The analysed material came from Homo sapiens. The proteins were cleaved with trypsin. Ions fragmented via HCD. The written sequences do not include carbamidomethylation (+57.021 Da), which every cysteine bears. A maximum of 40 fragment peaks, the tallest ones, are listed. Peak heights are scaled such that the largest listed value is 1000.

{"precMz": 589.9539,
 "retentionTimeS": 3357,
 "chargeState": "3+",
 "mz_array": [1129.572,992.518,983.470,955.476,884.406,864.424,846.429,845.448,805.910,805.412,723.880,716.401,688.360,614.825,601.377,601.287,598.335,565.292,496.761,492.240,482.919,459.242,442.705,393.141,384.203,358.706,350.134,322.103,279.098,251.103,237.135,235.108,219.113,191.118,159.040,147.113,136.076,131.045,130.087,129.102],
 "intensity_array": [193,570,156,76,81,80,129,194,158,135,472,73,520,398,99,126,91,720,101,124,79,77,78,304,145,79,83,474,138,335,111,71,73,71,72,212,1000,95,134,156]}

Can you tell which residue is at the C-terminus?
Lysine, written K.

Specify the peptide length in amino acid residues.
15 residues in total.

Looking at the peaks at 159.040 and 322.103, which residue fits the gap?
Gap 163.063: tyrosine (Y), residue mass 163.063.

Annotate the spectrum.
y1-H2O 129.102; y1-NH3 130.087; a1 131.045; Y immonium 136.076; y1 147.113; b1 159.040; AF-CO internal 191.118; AF internal 219.113; YA internal 235.108; VH internal 237.135; b2 322.103; y7^2+ 358.706; FVH internal 384.203; b3 393.141; y12^3+ 459.242; y13^3+ 482.919; y9^2+ 496.761; y10^2+ 565.292; y6 601.377; y11^2+ 614.825; y12^2+ 688.360; y7 716.401; y13^2+ 723.880; y14^2+ 805.412; y14^2+ isotope 805.910; y8 845.448; y9 992.518; y10 1129.572

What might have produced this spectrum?
* [Carbamyl]-DYAFVHFEDRGAAVK (prob. 99%)